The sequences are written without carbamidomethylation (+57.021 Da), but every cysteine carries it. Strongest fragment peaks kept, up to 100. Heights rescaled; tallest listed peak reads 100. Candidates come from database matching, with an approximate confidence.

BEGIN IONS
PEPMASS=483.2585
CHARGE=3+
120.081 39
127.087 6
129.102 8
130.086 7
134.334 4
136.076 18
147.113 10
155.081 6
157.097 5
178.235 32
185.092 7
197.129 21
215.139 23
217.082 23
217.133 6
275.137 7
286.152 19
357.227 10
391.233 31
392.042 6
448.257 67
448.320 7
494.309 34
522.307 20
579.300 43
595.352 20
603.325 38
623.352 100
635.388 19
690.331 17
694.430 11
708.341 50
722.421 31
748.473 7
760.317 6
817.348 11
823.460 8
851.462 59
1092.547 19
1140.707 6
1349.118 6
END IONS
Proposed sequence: ELIREVEMGPFK
Estimated confidence: near certain
Matched intensity: 70%
Bonds covered: 7 of 11
Precursor neutral mass: 1446.754 Da
Residues whose order the peaks leave open: E1-L2, R4-V6, P10-F11
Fragment assignments: 120.081 imm. F | 127.087 internal GP-CO | 129.102 y1-H2O | 130.086 y1-NH3 | 147.113 y1 | 155.081 internal GP | 215.139 a2 | 286.152 internal RE | 391.233 y3 | 448.257 y4 | 494.309 b4-H2O | 579.300 y5 | 603.325 y10 2+ | 623.352 b5-H2O | 690.331 y6-H2O | 708.341 y6 | 722.421 b6-H2O | 851.462 b7-H2O | 1092.547 y9

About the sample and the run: The study's record names Spodoptera frugiperda and Trichoplusia ni. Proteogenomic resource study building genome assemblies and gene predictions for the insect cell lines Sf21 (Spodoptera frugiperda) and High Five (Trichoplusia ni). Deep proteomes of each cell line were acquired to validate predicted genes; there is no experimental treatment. Conditions of this sample: strain: High Five; material: cells; extract: tryptic peptides, high pH reversed-phase prefractionated; method: MaxQuant Andromeda peak list, HCD FTMS. Protease: trypsin. Where isotope peaks gave a fragment's charge, it was converted to its singly charged m/z.